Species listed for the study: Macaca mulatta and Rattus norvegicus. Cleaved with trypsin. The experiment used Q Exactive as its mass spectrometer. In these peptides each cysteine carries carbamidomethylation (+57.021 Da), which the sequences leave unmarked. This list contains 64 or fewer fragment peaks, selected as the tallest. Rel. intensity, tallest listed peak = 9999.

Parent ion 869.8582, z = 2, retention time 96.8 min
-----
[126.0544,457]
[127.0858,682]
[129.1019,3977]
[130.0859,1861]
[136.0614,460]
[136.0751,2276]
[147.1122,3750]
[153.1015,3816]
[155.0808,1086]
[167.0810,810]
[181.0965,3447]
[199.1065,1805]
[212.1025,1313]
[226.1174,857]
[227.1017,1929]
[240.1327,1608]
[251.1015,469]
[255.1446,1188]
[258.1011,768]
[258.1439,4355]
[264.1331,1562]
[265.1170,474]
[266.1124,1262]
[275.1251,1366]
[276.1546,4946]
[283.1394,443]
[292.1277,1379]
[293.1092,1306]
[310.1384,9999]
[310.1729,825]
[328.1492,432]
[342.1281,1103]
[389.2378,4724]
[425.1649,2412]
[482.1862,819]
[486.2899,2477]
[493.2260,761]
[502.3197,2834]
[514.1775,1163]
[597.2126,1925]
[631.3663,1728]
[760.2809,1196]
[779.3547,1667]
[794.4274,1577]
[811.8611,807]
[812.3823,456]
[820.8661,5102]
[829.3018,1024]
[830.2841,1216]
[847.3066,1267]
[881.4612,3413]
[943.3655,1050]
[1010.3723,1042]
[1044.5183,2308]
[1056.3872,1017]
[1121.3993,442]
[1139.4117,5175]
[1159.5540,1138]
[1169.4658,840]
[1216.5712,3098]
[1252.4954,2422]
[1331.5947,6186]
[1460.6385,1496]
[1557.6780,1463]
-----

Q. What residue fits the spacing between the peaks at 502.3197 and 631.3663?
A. The residue matching the gap of 129.0466 is glutamate (E), residue mass 129.0426.

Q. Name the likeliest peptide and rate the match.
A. T[Phospho]PEDGDYSYEIIEK
Certainty: secure, 99%

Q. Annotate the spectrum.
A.
129.1019: y1-H2O
130.0859: y1-NH3
136.0751: Imm-Y
147.1122: y1
181.0965: b2-H3PO4
199.1065: int(PE-CO)
227.1017: int(PE)
251.1015: int(YS)
258.1439: y2-H2O
276.1546: y2
310.1384: b3-H3PO4
342.1281: int(PED)
389.2378: y3
425.1649: b4-H3PO4
482.1862: b5-H3PO4
493.2260: int(SYEI)
502.3197: y4
514.1775: int(PEDGD)
597.2126: b6-H3PO4
631.3663: y5
760.2809: b7-H3PO4
779.3547: y13^2+
794.4274: y6
820.8661: p-H3PO4^2+
847.3066: b8-H3PO4
881.4612: y7
1010.3723: b9-H3PO4
1044.5183: y8
1139.4117: b10-H3PO4
1159.5540: y9
1216.5712: y10
1252.4954: b11-H3PO4
1331.5947: y11
1460.6385: y12
1557.6780: y13

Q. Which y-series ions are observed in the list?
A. y1, y2, y3, y4, y5, y6, y7, y8, y9, y10, y11, y12 and y13.